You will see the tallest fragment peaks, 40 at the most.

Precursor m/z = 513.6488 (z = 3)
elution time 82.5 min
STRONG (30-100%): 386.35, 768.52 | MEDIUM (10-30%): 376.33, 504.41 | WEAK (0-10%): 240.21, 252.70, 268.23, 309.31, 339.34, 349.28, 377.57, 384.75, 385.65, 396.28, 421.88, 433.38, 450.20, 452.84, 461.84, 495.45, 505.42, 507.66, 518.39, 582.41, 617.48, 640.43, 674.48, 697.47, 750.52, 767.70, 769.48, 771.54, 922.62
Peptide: (tmt)-APELGAPGIQK(tmt) [very strong]
Theoretical neutral mass: 1537.9234 Da
Precursor error: +0.8 ppm
Explained intensity: 90%
Backbone bonds with an ion: 7 of 10
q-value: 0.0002
Source protein: Protein timeless homolog (TIMELESS, Q9UNS1)
Residues: 1186-1196
Order not fixed by the main ion series: A1-L4
Explained peaks:
b5^2	349.28
y1	376.33
b6^2	384.75
y5^2	386.35
b7^2	433.38
b8^2	461.84
y2	504.41
y2+i	505.42
prec-18^3	507.66
b9^2	518.39
b10^2	582.41
y3	617.48
b4	640.43
y4	674.48
b5	697.47
b6	768.52
b6+i	769.48
y5	771.54
b8	922.62

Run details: Origin (species): Homo sapiens. Sample details: run type: fraction series; strain: Jurkat; material: cells; health: T-cell acute lymphoblastic leukemia cell line; time: 4 hours; tmt channels: vehicle (DMSO) x3, ALV1 1 µM, ALV2 1 µM; fraction: 15. The protein sample was treated with trypsin for digestion. MS instrument: Orbitrap Fusion Lumos | fragmentation: CID. MS2 resolution: low (0.5 m/z tolerance).